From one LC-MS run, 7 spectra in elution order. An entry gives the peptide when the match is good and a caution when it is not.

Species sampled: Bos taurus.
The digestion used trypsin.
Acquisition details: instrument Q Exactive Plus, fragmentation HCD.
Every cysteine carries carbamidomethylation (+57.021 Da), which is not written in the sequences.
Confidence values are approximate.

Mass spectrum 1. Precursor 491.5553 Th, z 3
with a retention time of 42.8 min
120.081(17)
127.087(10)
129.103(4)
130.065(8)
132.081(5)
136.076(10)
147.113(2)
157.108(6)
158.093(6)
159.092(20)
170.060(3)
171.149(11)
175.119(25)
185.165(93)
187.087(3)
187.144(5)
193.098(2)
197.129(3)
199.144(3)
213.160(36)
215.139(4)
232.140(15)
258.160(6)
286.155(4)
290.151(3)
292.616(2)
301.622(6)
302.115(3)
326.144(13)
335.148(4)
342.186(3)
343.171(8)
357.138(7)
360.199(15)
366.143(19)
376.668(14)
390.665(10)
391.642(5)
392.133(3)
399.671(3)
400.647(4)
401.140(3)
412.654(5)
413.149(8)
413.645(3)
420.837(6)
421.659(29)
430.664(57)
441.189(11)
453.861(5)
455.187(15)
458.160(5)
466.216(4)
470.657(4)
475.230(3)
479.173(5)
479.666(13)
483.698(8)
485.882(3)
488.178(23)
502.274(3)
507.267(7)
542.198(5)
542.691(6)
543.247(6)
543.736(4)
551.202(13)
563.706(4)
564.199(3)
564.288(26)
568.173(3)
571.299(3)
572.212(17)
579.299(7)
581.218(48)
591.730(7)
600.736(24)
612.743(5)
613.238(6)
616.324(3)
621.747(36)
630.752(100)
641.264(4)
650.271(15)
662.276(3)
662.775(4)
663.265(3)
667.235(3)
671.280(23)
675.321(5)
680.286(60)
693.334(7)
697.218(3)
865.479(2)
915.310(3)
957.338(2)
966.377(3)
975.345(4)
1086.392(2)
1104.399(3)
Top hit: IVVWDEEGFQGR and a calcium ion in place of two protons (+37.947 Da), position not fixed by the fragments - 90%
Fragment annotation: 175.119 = y1, 232.140 = y2, 360.199 = y3, 507.267 = y4, 564.288 = y5, 693.334 = y6, 430.664 = y7++, 975.345 = y8, 488.178 = y8++, 581.218 = y9++, 630.752 = y10++, 420.837 = y10+++, 680.286 = y11++, 453.861 = y11+++, 213.160 = b2, 157.108 = y1-H2O, 158.093 = y1-NH3, 342.186 = y3-H2O, 343.171 = y3-NH3, 675.321 = y6-H2O, 421.659 = y7-H2O++, 957.338 = y8-H2O, 479.173 = y8-H2O++, 479.666 = y8-NH3++, 572.212 = y9-H2O++, 621.747 = y10-H2O++, 671.280 = y11-H2O++, 185.165 = a2, 485.882 = precursor-NH3+++, 171.149 = int VV-CO, 199.144 = int VV, 258.160 = int VW-CO, 286.155 = int VW, 302.115 = int WD, 568.173 = int VWDE[+37.9469], 120.081 = immonium F, 159.092 = immonium W

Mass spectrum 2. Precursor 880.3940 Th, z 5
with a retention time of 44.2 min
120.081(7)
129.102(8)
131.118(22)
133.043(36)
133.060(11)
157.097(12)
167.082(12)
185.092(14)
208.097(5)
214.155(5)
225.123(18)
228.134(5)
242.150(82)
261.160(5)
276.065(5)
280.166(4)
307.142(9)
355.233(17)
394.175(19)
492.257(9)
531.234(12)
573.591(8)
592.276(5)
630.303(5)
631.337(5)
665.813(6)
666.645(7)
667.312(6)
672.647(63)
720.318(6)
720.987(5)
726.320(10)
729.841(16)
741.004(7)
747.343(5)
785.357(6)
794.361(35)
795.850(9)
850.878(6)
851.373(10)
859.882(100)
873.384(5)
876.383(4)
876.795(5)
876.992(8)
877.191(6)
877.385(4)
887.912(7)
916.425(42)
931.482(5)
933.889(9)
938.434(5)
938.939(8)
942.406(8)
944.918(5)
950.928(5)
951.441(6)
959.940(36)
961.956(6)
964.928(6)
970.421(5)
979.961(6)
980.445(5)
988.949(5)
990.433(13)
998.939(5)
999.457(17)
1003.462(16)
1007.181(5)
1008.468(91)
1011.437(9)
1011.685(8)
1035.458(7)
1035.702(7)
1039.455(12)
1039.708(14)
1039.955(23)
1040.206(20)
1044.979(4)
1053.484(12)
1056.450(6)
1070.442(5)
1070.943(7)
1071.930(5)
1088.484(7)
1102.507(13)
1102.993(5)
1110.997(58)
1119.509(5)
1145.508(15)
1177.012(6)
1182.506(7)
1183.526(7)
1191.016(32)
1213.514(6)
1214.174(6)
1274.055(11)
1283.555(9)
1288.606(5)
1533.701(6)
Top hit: LQIFEKGDFNGQMHETTEDCPSIMEQFHMREVHSCK picked at isotope +2 - 99%
Modified residues: only the fixed ones | Stretches of unproven order: L1-Q2, F4-D8, F9-E15, T17-E18, H28-E31, C35-K36
Fragment annotation: 307.142 = y2, 394.175 = y3, 531.234 = y4, 630.303 = y5, 592.276 = y9++, 665.813 = y10++, 729.841 = y11++, 794.361 = y12++, 859.882 = y13++, 573.591 = y13+++, 916.425 = y14++, 959.940 = y15++, 1008.468 = y16++, 672.647 = y16+++, 1088.484 = y17++, 242.150 = b2, 355.233 = b3, 931.482 = b8, 887.912 = b15++, 938.434 = b16++, 1053.484 = b18++, 1110.997 = b19++, 741.004 = b19+++, 1191.016 = b20++, 129.102 = y1-H2O, 785.357 = y12-H2O++, 850.878 = y13-H2O++, 851.373 = y13-NH3++, 950.928 = y15-H2O++, 999.457 = y16-H2O++, 225.123 = b2-NH3, 979.961 = b17-H2O++, 980.445 = b17-NH3++, 1044.979 = b18-NH3++, 1182.506 = b20-NH3++, 1274.055 = b22-H2O++, 214.155 = a2, 876.383 = precursor-H2O^5, 157.097 = int PS-CO, 167.082 = int PS-H2O, 185.092 = int PS, 261.160 = int IF, 276.065 = int DC, 120.081 = immonium F, 133.043 = immonium C(cam), 938.939 = b16++ M+1

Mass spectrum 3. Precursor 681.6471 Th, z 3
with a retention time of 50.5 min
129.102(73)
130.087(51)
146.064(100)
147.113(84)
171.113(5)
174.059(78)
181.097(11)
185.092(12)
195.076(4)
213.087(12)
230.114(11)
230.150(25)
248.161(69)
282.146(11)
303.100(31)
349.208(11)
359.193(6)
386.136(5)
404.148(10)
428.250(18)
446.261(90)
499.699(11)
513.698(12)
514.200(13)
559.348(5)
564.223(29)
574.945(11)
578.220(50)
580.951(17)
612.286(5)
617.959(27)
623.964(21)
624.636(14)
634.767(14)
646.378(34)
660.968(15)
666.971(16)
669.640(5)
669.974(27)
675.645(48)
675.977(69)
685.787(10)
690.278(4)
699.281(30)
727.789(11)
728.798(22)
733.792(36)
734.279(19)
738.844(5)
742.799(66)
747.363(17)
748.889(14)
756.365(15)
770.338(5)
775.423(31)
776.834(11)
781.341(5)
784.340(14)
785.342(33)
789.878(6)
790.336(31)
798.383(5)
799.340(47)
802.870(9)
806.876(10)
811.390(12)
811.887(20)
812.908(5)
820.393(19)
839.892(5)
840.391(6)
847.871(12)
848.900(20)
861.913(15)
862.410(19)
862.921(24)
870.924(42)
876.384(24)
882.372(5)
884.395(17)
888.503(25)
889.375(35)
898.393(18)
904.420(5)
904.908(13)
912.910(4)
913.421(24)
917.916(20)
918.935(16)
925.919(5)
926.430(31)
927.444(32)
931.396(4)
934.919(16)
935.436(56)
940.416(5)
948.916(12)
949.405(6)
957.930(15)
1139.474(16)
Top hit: METQT[+79.9663]VQQELESLPTTK - 65%; MET[+79.9663]QTVQQELESLPTTK - 25%
Fragment annotation (top candidate): 147.113 = y1, 248.161 = y2, 349.208 = y3, 446.261 = y4, 559.348 = y5, 646.378 = y6, 775.423 = y7, 888.503 = y8, 129.102 = y1-H2O, 130.087 = y1-NH3, 230.150 = y2-H2O, 428.250 = y4-H2O, 675.645 = precursor-H2O+++, 675.977 = precursor-NH3+++

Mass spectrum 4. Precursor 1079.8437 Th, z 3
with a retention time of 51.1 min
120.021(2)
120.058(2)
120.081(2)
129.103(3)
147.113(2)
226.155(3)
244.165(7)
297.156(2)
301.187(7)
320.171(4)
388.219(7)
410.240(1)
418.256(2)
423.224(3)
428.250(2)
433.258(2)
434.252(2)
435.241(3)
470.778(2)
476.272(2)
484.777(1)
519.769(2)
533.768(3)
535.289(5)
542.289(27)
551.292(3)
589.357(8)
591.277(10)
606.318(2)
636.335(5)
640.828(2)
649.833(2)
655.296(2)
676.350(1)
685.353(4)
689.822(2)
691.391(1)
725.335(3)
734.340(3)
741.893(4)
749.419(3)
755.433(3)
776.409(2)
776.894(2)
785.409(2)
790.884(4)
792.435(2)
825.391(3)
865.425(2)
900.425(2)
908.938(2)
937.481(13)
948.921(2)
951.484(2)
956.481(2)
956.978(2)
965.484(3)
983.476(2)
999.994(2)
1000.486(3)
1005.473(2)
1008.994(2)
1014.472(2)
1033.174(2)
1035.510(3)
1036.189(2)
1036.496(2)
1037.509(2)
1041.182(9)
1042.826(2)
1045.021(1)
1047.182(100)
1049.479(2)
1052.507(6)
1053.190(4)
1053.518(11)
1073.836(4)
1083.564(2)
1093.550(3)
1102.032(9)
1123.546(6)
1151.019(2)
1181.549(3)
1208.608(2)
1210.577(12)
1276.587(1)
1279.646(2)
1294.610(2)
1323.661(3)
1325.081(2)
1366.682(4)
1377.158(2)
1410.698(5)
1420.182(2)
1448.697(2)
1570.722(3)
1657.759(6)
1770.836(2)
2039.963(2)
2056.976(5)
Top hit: RYRLPS[+79.9663]NVDQSALSCSLSADGMLTFSGPK - 98%
Modified residues: phosphorylation on S6 | Stretches of unproven order: R1-Y2, P5-V8, Q10-A12, G21-M22
Fragment annotation: 147.113 = y1, 244.165 = y2, 301.187 = y3, 388.219 = y4, 535.289 = y5, 636.335 = y6, 749.419 = y7, 937.481 = y9, 1052.507 = y10, 1123.546 = y11, 1210.577 = y12, 1323.661 = y13, 1410.698 = y14, 1570.722 = y15, 1657.759 = y16, 1770.836 = y17, 2056.976 = y20, 1325.081 = y25++, 320.171 = b2, 476.272 = b3, 589.357 = b4, 533.768 = b8++, 1181.549 = b9, 591.277 = b9++, 734.340 = b12++, 790.884 = b13++, 1014.472 = b17++, 1151.019 = b20++, 129.103 = y1-H2O, 226.155 = y2-H2O, 755.433 = b6-H3PO4, 435.241 = b7-H3PO4++, 484.777 = b8-H3PO4++, 1083.564 = b9-H3PO4, 542.289 = b9-H3PO4++, 606.318 = b10-H3PO4++, 649.833 = b11-H3PO4++, 689.822 = b11-H2O++, 685.353 = b12-H3PO4++, 725.335 = b12-H2O++, 741.893 = b13-H3PO4++, 785.409 = b14-H3PO4++, 825.391 = b14-H2O++, 865.425 = b15-H3PO4++, 908.938 = b16-H3PO4++, 948.921 = b16-H2O++, 965.484 = b17-H3PO4++, 1005.473 = b17-H2O++, 1008.994 = b18-H3PO4++, 1102.032 = b20-H3PO4++, 1420.182 = b26-H3PO4++, 1448.697 = b27-H3PO4++, 1047.182 = precursor-H3PO4+++, 1073.836 = precursor-H2O+++, 433.258 = int YRL, 120.081 = immonium F

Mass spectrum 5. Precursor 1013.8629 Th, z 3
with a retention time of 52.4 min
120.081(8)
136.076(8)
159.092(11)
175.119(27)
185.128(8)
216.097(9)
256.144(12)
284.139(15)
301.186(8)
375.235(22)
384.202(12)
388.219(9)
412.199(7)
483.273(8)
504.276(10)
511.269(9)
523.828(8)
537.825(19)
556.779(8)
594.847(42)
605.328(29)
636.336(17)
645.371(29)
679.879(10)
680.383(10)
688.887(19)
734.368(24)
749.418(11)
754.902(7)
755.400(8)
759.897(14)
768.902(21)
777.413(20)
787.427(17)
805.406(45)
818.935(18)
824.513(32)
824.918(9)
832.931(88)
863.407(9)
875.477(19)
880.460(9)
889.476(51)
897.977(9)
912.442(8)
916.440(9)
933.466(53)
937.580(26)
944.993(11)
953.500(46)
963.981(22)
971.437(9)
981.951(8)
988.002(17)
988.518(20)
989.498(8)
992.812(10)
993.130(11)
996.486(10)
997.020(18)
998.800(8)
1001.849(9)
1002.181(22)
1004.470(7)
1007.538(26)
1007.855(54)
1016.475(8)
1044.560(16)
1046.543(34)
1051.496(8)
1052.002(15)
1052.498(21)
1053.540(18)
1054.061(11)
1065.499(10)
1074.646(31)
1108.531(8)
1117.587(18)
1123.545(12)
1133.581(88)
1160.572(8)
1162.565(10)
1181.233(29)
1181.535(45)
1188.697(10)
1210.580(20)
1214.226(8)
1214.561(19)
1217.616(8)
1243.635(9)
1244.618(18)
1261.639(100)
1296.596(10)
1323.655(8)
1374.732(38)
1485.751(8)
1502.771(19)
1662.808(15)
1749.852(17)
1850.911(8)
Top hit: LAAALRVELHNTSCQIQSLQAETESLR picked at isotope +1 - 99%
Modified residues: only the fixed ones | Stretches of unproven order: L1-A2, A3-E8, S25-L26
Fragment annotation: 175.119 = y1, 375.235 = y3, 504.276 = y4, 605.328 = y5, 734.368 = y6, 805.406 = y7, 933.466 = y8, 1046.543 = y9, 1133.581 = y10, 1261.639 = y11, 1374.732 = y12, 1502.771 = y13, 1662.808 = y14, 1749.852 = y15, 1850.911 = y16, 1051.496 = y18++, 185.128 = b2, 824.513 = b8, 937.580 = b9, 1074.646 = b10, 537.825 = b10++, 1188.697 = b11, 594.847 = b11++, 645.371 = b12++, 688.887 = b13++, 768.902 = b14++, 832.931 = b15++, 889.476 = b16++, 953.500 = b17++, 997.020 = b18++, 1117.587 = b20++, 1217.616 = b22++, 916.440 = y8-NH3, 1243.635 = y11-H2O, 1244.618 = y11-NH3, 1485.751 = y13-NH3, 679.879 = b13-H2O++, 680.383 = b13-NH3++, 759.897 = b14-H2O++, 880.460 = b16-H2O++, 944.993 = b17-NH3++, 988.002 = b18-H2O++, 988.518 = b18-NH3++, 1044.560 = b19-H2O++, 1323.655 = b24-H2O++, 1007.538 = precursor-H2O+++, 1007.855 = precursor-NH3+++, 216.097 = int NT, 1052.002 = y18++ M+1, 1052.498 = y18++ M+2

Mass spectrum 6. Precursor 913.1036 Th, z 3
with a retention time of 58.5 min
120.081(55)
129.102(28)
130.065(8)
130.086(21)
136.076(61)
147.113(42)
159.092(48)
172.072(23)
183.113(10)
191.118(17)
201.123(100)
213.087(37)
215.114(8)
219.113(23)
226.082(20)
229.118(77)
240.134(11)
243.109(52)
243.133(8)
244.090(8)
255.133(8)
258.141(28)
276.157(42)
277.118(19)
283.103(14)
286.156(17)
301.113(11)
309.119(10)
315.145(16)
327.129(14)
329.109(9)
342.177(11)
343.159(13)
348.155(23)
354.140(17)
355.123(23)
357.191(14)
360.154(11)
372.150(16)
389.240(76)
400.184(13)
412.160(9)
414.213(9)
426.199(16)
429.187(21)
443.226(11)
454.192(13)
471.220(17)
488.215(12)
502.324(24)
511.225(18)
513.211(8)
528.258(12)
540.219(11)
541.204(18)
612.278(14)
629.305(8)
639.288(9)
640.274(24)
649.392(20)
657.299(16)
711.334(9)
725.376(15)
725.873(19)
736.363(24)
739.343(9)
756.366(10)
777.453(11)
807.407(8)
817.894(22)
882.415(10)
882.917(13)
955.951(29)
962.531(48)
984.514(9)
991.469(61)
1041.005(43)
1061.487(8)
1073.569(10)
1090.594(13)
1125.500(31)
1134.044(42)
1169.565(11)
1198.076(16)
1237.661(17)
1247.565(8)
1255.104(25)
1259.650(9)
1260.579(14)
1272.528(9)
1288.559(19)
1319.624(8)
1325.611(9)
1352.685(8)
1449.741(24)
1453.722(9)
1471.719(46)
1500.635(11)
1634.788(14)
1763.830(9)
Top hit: VENGAWVAFEYPDFQGQQFILEK + a sodium ion in place of a proton (+21.982 Da) (site open) - 90%
Fragment annotation: 147.113 = y1, 276.157 = y2, 389.240 = y3, 502.324 = y4, 649.392 = y5, 777.453 = y6, 962.531 = y8, 1090.594 = y9, 1237.661 = y10, 1352.685 = y11, 1449.741 = y12, 725.376 = y12++, 1763.830 = y14, 882.415 = y14++, 955.951 = y15++, 991.469 = y16++, 1041.005 = y17++, 1134.044 = y18++, 1169.565 = y19++, 1198.076 = y20++, 1255.104 = y21++, 1319.624 = y22++, 229.118 = b2, 343.159 = b3, 400.184 = b4, 471.220 = b5, 657.299 = b6, 756.366 = b7, 1125.500 = b10, 1288.559 = b11, 1500.635 = b13, 129.102 = y1-H2O, 130.086 = y1-NH3, 258.141 = y2-H2O, 1073.569 = y9-NH3, 454.192 = b5-NH3, 639.288 = b6-H2O, 640.274 = b6-NH3, 739.343 = b7-NH3, 201.123 = a2, 443.226 = a5, 629.305 = a6, 172.072 = int NG, 191.118 = int AF-CO, 213.087 = int PD, 219.113 = int AF, 243.109 = int NGA, 243.133 = int LE, 283.103 = int ENG-H2O, 286.156 = int WV, 301.113 = int ENG, 315.145 = int GAW, 357.191 = int AWV, 360.154 = int PDF, 372.150 = int ENGA, 414.213 = int GAWV, 429.187 = int NGAW, 488.215 = int PDFQ, 120.081 = immonium F, 136.076 = immonium Y, 159.092 = immonium W, 725.873 = y12++ M+1, 882.917 = y14++ M+1

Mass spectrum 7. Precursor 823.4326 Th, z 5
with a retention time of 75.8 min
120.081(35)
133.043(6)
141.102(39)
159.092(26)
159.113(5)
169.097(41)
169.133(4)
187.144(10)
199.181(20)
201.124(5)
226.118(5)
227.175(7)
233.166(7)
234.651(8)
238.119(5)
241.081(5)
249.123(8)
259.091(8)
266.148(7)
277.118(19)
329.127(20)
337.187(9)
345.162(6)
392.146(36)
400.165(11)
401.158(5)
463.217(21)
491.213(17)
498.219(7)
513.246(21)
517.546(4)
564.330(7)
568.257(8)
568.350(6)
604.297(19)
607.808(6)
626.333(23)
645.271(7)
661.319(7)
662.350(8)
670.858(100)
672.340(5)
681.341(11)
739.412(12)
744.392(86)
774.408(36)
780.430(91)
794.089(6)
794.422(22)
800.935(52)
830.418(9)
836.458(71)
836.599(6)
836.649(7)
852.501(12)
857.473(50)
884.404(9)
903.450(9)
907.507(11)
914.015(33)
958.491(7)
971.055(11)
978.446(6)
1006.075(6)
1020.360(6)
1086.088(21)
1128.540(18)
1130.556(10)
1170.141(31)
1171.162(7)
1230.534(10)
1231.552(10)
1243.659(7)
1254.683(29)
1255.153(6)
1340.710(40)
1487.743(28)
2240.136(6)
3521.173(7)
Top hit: FEDVLGLEEESLGSVPAPACALLLLFPLTAQHENFRK picked at isotope +2 - 99%
Modified residues: only the fixed ones | Stretches of unproven order: F1-E2, E9-V15, P16-A17, P18-A19, A21-L22, T29-A30, H32-E33, N34-K37
Fragment annotation: 564.330 = y4, 830.418 = y6, 958.491 = y7, 1130.556 = y9, 1243.659 = y10, 1340.710 = y11, 670.858 = y11++, 744.392 = y12++, 800.935 = y13++, 857.473 = y14++, 914.015 = y15++, 1006.075 = y17++, 1086.088 = y18++, 1170.141 = y20++, 780.430 = y20+++, 836.458 = y22+++, 277.118 = b2, 392.146 = b3, 491.213 = b4, 604.297 = b5, 661.319 = b6, 774.408 = b7, 903.450 = b8, 662.350 = y11-NH3++, 1230.534 = b11-H2O, 249.123 = a2, 463.217 = a4, 141.102 = int PA-CO, 169.097 = int PA, 199.181 = int LL-CO, 201.124 = int SL, 227.175 = int LL, 241.081 = int EE-H2O, 259.091 = int EE, 266.148 = int PAP, 329.127 = int PAC, 337.187 = int PAPA, 345.162 = int CAL, 400.165 = int APAC, 513.246 = int PACAL, 568.257 = int PAPACA, 626.333 = int PACALL, 120.081 = immonium F, 133.043 = immonium C(cam)